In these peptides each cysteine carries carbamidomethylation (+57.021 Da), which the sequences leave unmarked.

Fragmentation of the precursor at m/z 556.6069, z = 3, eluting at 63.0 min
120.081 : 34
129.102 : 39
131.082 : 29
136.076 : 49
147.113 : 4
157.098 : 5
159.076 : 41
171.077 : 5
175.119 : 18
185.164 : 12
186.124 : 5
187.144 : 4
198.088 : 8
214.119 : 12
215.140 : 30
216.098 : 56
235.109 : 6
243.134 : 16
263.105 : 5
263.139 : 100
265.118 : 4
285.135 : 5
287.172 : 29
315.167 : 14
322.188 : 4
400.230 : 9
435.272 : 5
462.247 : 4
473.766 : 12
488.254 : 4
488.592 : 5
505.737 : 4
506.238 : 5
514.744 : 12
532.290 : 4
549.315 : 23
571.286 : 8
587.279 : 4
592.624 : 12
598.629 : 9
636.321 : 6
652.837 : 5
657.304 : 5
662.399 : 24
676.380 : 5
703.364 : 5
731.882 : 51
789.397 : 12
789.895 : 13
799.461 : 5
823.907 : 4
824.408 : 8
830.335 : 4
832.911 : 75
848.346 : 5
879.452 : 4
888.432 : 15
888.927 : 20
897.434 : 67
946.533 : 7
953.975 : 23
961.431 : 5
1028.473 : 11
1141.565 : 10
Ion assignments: 263.139 [y2+] | 703.364 [y13++] | 263.105 [b2+] | 657.304 [b5+] | 1028.473 [b10+] | 514.744 [b10++] | 1141.565 [b11+] | 571.286 [b11++] | 505.737 [b10-H2O++] | 506.238 [b10-NH3++] | 235.109 [a2+] | 315.167 [internal-IGGS] | 120.081 [immonium F] | 136.076 [immonium Y]
Sequences that fit:
1. FDKEHIGGSGIYTPF	55%
2. anything else	45%
Observed mass: 1666.799 Da

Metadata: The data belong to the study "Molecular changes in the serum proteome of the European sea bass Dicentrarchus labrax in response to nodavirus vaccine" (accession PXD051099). Sample organism: Dicentrarchus labrax. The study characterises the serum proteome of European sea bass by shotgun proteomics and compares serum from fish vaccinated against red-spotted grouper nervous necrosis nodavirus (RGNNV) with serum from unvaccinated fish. The sample: material: blood serum. Peptides were produced with trypsin as the protease. Note that the instrument was Orbitrap Exploris 480.